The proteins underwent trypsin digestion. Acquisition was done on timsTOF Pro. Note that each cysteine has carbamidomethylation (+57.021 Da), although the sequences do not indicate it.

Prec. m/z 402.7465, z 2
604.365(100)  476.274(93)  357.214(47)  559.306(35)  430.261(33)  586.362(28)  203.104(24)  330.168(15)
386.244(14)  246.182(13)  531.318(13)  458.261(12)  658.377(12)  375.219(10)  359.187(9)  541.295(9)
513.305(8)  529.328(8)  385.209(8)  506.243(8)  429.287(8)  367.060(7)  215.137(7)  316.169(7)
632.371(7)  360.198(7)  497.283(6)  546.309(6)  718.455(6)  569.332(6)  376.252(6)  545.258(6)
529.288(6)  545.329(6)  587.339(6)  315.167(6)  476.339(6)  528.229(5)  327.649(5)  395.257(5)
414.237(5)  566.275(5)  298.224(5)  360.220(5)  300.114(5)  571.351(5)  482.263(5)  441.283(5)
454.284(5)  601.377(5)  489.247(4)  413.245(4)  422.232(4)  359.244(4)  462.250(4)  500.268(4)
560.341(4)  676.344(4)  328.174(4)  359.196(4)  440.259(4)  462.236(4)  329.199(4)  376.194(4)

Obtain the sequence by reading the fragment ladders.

Precursor at m/z 402.7465 and 2+, hence neutral mass 803.478 Da.

y ladder (C-terminus first), start = water + proton (19.018):
y2 246.182: +227.164 = possibly K + V
y3 375.219: +129.037 = E
y4 476.274: +101.055 = T
y5 604.365: +128.091 = K
Intact peptide (MH+) less the final y ion: 200.12 = possibly L/I + S, or T + V

Take a proton (1.007) as the start and read the b series from the N-terminus:
b ion 430.261: +429.254 = an unassigned stretch
b ion 559.306: +129.045 = E
b ion 658.377: +99.071 = V
Gap between the last b ion and the whole peptide (MH+, less water): 128.10 = K

Reading, N- to C-terminus: <gap 200.12>KTEVK (unresolved stretches are given as masses).

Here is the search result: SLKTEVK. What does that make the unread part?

200.12 Da is SL, whose residues add up to 200.116.
The peptide's calculated mass is 803.475 Da.

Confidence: 0.99
Fragment assignments: y2 (246.182); y3 (375.219); y4 (476.274); y5 (604.365); b4 (430.261); b5 (559.306); b6 (658.377); y3-H2O (357.214); y4-H2O (458.261); y5-H2O (586.362); y5-NH3 (587.339); b4-NH3 (413.245); b5-H2O (541.295)